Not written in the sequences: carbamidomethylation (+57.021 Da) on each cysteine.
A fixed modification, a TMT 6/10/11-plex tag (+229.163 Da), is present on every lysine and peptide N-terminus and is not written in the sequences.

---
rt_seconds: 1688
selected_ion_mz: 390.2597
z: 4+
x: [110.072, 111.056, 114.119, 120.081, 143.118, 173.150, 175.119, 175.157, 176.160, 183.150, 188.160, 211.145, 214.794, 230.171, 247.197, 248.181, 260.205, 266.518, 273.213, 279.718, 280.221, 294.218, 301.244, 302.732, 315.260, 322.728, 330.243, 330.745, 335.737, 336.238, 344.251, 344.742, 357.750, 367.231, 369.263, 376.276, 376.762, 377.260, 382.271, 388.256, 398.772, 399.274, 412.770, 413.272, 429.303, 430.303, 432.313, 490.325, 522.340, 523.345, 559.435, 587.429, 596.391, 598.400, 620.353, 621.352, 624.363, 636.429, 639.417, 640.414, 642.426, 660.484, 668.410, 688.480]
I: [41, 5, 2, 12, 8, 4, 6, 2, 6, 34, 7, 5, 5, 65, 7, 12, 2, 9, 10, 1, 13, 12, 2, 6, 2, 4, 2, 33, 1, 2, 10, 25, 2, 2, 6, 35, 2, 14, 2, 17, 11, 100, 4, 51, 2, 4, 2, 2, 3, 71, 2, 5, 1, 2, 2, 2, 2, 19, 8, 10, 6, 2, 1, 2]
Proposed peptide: KTHPLFK (prob. 99%)
Modified residues: only the fixed ones | Monoisotopic mass: 1557.0011 Da | Mass error: +5.5 ppm | Bond coverage: 6 of 6 | Precursor neutral mass: 1557.010 Da | Order not shown by the fragments: none
Interpreted peaks: 376.276 -> y1; 523.345 -> y2; 636.429 -> y3; 587.429 -> b1; 294.218 -> b1 2+; 688.480 -> b2; 344.742 -> b2 2+; 413.272 -> b3 2+; 335.737 -> b2-H2O 2+; 559.435 -> a1; 660.484 -> a2; 110.072 -> Imm-H; 120.081 -> Imm-F; 230.171 -> cleaved tag

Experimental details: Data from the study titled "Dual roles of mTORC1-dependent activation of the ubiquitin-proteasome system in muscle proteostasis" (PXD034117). Origin (species): Mus musculus. The protein sample was treated with trypsin for digestion. Which instrument? Q Exactive HF.